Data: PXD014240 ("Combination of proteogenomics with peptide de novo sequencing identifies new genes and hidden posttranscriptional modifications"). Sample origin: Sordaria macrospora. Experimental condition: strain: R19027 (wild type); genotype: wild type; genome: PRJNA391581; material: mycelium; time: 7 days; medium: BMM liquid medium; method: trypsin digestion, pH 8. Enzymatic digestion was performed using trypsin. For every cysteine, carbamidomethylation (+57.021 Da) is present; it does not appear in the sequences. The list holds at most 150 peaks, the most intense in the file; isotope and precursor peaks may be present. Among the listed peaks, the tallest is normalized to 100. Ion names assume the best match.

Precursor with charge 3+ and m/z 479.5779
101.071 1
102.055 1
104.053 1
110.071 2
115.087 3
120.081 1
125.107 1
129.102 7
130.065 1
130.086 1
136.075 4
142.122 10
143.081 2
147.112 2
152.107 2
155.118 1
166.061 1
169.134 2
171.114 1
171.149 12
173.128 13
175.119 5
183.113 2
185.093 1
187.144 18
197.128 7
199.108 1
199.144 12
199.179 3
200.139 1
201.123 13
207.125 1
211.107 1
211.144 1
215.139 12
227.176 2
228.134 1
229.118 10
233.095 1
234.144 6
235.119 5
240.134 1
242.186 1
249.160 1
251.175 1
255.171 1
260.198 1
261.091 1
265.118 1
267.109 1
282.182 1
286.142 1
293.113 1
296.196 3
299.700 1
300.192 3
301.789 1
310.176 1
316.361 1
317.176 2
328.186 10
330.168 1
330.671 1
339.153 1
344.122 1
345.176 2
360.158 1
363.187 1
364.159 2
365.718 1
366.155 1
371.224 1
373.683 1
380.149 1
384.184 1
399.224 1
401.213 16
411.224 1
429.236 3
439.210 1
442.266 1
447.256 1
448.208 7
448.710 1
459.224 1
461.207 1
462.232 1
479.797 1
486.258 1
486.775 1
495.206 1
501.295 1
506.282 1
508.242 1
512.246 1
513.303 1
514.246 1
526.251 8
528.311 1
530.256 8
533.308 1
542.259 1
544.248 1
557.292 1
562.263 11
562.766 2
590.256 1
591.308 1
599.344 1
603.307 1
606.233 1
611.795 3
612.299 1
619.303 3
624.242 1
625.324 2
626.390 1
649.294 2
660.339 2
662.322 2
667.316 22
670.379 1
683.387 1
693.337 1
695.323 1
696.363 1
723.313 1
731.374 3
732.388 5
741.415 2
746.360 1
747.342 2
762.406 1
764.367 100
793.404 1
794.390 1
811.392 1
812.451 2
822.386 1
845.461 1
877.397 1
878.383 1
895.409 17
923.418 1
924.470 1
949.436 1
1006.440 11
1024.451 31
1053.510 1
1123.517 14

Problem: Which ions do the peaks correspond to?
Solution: 175.119 = y1+ +R; 401.213 = y3+ +PE; 530.256 = y4+ +E; 667.316 = y5+ +H; 764.367 = y6+ +P; 895.409 = y7+ +M; 448.208 = y7++; 1024.451 = y8+ +E; 1123.517 = y9+ +V; 562.263 = y9++; 611.795 = y10++ +V; 662.322 = y11++ +T; 215.139 = b2+ +IT; 384.184 = y3-NH3+; 512.246 = y4-H2O+; 746.360 = y6-H2O+; 747.342 = y6-NH3+; 373.683 = y6-H2O++; 877.397 = y7-H2O+; 878.383 = y7-NH3+; 1006.440 = y8-H2O+; 197.128 = b2-H2O+; 296.196 = b3-H2O+; 187.144 = a2+; 171.149 = int VV-CO; 173.128 = int TV-CO; 183.113 = int TV-H2O; 199.144 = int VV; 201.123 = int TV; 207.125 = int PH-CO; 211.107 = int VE-H2O; 229.118 = int VE; 233.095 = int EM-CO; 235.119 = int PH; 261.091 = int EM; 267.109 = int HE; 282.182 = int TVV-H2O; 300.192 = int TVV; 310.176 = int VVE-H2O; 328.186 = int VVE; 360.158 = int VEM; 364.159 = int PHE; 429.236 = int TVVE; 459.224 = int VVEM; 590.256 = int PHEPE; 102.055 = immonium E; 104.053 = immonium M; 110.071 = immonium H; 448.710 = y7++ isotope; 562.766 = y9++ isotope; 612.299 = y10++ isotope

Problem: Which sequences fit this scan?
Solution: ITVVEMPHEPER
Confidence: 0.99

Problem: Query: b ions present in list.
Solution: b2.

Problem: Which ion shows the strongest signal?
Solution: m/z 764.367: y6+, the last 6 residues (PHEPER), charge 1+.

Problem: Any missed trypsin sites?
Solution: Zero missed sites.

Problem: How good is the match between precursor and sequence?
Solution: The calculated m/z comes out at 479.5783, for an error of -0.8 ppm.